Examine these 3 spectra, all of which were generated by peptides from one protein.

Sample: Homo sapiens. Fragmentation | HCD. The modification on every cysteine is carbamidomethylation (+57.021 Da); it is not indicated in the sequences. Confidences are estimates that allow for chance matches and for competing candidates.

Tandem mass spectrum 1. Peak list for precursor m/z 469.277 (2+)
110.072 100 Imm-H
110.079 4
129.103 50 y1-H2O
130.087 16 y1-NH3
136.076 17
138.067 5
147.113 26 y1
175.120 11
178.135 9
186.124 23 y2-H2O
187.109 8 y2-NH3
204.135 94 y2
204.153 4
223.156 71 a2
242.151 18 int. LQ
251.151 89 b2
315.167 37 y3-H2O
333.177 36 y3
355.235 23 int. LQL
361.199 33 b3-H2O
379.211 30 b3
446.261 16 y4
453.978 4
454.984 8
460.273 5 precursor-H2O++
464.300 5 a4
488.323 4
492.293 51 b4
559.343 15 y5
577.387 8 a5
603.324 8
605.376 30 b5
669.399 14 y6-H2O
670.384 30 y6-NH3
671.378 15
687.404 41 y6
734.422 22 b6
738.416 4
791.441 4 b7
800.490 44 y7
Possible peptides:
1) HLQLIEGK: high, 99%

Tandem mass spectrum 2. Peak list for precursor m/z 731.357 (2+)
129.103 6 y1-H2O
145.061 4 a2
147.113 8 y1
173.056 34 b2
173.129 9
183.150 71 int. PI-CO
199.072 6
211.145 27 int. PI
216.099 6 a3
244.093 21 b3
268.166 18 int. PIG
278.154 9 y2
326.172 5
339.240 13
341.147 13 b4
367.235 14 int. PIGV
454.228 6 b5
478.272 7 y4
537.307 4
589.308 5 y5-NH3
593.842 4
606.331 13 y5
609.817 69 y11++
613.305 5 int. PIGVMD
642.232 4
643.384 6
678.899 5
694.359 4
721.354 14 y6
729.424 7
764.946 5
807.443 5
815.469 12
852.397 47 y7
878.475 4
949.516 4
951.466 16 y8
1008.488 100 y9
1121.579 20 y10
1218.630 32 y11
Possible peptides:
1) DGAPIGVMDQSLMK: high, 99%

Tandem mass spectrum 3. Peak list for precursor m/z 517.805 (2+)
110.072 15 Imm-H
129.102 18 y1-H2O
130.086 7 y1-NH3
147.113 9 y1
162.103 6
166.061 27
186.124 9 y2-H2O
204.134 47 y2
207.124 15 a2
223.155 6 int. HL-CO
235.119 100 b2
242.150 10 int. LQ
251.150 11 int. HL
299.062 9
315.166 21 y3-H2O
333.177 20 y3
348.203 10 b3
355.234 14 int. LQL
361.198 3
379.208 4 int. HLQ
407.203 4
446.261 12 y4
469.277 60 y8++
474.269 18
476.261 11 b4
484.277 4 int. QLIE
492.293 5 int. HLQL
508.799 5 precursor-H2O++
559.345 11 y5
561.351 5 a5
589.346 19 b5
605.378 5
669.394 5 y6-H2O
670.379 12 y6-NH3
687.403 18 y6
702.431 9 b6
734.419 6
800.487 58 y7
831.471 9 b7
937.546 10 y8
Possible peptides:
1) PHLQLIEGK: high, 99%

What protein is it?
Band 4.1-like protein 2 (EPB41L2, O43491).

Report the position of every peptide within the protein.
DGAPIGVMDQSLMK (552-565), PHLQLIEGK (603-611), HLQLIEGK (604-611).

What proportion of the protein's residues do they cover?
2% coverage, from 23 of 1005 residues.